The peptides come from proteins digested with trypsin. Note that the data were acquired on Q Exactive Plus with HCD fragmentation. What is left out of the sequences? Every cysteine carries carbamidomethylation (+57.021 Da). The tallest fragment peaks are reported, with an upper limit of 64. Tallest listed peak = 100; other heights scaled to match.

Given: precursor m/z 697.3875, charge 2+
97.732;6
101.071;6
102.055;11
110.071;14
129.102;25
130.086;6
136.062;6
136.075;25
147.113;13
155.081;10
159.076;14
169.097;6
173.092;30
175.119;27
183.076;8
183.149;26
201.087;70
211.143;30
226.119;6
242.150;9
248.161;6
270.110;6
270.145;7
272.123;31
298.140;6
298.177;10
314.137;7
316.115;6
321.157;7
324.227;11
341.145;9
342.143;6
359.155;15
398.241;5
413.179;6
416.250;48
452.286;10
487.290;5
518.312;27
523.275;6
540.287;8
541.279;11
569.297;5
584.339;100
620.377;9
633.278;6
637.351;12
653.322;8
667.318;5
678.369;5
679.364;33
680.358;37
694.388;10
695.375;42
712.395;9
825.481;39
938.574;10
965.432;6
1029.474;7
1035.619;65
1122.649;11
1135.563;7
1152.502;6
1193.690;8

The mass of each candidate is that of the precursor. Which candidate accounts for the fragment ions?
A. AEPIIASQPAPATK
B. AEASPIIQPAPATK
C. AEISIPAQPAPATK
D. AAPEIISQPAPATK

Final answer: B, AEASPIIQPAPATK. b and y ions matched: 9 for A, 16 for B, 8 for C and 6 for D.

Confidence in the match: very strong
Matched peaks: 101.071 imm Q; 102.055 imm E; 129.102 y1-18; 130.086 y1-17; 147.113 y1; 159.076 int(AS); 169.097 int(PA); 173.092 a2; 183.076 b2-18; 183.149 int(PI-28); 201.087 b2; 211.143 int(PI); 226.119 int(QP); 242.150 int(IQ); 248.161 y2; 270.145 int(PAT); 272.123 b3; 298.177 int(SPI); 324.227 int(PII); 341.145 b4-18; 359.155 b4; 398.241 y4-18; 416.250 y4; 452.286 int(PIIQ); 487.290 y5; 518.312 y10(2+); 569.297 b6; 584.339 y6; 620.377 int(PIIQPA); 694.388 y7-18; 695.375 y7-17; 712.395 y7; 825.481 y8; 938.574 y9; 1035.619 y10; 1122.649 y11; 1193.690 y12